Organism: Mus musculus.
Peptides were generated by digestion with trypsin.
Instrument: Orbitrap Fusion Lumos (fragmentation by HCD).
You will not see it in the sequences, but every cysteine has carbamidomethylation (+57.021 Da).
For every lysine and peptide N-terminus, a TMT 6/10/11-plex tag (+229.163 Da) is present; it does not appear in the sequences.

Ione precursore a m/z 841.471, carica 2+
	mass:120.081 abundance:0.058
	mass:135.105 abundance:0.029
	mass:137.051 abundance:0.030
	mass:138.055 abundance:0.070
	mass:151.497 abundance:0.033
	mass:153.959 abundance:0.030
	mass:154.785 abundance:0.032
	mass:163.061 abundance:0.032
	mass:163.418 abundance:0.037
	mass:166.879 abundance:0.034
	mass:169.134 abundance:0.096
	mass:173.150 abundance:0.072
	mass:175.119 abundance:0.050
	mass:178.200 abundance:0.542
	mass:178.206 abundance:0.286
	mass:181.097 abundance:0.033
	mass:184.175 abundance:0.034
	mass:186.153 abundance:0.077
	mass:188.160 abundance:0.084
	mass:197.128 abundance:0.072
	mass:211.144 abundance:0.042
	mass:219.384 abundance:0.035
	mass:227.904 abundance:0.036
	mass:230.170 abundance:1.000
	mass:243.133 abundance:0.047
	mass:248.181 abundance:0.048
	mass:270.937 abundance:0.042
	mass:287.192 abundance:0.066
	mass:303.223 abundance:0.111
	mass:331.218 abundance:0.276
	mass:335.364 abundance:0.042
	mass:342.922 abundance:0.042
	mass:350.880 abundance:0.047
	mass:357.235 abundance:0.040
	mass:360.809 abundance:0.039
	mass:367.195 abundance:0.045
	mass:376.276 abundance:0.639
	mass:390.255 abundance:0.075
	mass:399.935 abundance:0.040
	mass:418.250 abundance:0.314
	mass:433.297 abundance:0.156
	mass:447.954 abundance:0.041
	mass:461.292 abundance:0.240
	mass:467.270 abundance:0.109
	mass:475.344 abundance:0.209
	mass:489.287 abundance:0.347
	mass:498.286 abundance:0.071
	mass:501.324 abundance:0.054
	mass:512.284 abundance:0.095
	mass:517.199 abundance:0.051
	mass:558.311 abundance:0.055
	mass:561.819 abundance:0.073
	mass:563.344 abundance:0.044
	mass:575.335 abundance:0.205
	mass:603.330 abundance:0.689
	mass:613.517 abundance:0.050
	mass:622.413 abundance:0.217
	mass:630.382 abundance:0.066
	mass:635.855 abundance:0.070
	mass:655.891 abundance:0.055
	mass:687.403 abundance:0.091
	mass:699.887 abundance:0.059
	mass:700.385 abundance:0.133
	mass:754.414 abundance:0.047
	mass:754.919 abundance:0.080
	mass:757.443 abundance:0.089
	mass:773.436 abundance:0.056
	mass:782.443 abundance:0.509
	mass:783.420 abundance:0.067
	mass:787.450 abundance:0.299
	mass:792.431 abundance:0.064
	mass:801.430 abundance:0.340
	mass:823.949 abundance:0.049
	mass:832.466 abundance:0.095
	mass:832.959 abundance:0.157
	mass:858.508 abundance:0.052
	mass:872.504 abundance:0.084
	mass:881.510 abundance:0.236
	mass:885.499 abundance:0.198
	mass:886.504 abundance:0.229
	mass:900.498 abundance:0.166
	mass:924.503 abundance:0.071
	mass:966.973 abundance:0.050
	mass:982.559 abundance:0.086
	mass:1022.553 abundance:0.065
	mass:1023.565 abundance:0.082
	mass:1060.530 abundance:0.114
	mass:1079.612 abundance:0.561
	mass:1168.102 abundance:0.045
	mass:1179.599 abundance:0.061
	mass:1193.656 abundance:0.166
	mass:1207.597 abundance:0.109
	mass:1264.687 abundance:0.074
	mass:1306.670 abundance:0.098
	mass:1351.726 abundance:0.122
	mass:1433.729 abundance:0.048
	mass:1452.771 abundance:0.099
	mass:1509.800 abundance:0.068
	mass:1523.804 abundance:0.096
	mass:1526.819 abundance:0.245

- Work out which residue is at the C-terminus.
  K, that is, lysine.

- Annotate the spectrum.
  - 376.28: y1 +K
- 475.34: y2 +V
- 622.41: y3 +F
- 782.44: y4 +C
- 881.51: y5 +V
- 982.56: y6 +T
- 1079.61: y7 +P
- 1193.66: y8 +N
- 1264.69: y9 +A
- 1351.73: y10 +S
- 331.22: b1 +T
- 418.25: b2 +S
- 489.29: b3 +A
- 603.33: b4 +N
- 700.39: b5 +P
- 801.43: b6 +T
- 900.50: b7 +V
- 1060.53: b8 +C
- 1207.60: b9 +F
- 1306.67: b10 +V
- 783.42: b6-H2O
- 303.22: a1
- 390.26: a2
- 461.29: a3
- 575.34: a4
- 773.44: a6
- 872.50: a7
- 1179.60: a9
- 832.47: precursor-H2O^2+
- 832.96: precursor-NH3^2+
- 120.08: imm F
- 230.17: tag ion

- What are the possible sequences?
  TSANPTVCFVK - 0.99